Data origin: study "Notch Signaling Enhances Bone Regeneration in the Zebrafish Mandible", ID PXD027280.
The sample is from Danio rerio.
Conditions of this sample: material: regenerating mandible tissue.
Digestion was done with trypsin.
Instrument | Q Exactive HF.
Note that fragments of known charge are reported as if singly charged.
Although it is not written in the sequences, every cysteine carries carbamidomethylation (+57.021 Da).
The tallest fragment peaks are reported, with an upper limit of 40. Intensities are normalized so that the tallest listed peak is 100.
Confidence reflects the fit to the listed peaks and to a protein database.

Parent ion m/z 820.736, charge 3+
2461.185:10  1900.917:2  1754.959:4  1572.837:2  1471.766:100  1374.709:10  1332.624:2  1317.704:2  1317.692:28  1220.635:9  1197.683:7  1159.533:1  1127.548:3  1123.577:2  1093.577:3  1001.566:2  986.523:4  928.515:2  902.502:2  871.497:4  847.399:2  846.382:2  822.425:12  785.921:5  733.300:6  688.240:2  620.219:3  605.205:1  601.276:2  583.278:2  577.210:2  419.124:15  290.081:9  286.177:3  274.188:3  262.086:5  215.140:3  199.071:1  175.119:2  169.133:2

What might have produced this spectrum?
CEEWTIAVPGPPHDLQVQEVR
Confidence in the match: high

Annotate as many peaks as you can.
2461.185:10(none)  1900.917:2(none)  1754.959:4(y16)  1572.837:2(none)  1471.766:100(y13)  1374.709:10(y12)  1332.624:2(none)  1317.704:2(none)  1317.692:28(y11)  1220.635:9(y10)  1197.683:7(none)  1159.533:1(none)  1127.548:3(none)  1123.577:2(y9)  1093.577:3(none)  1001.566:2(none)  986.523:4(y8)  928.515:2(y17²⁺)  902.502:2(none)  871.497:4(y7)  847.399:2(none)  846.382:2(none)  822.425:12(none)  785.921:5(y14²⁺)  733.300:6(none)  688.240:2(b5-H2O)  620.219:3(none)  605.205:1(b4)  601.276:2(internal PGPPHD)  583.278:2(none)  577.210:2(a4)  419.124:15(b3)  290.081:9(b2)  286.177:3(internal TIA)  274.188:3(y2)  262.086:5(a2)  215.140:3(internal TI)  199.071:1(none)  175.119:2(y1)  169.133:2(none)

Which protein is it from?
Myomesin-1 (myom1b, A0A8M6Z7G3), residues 828 to 848.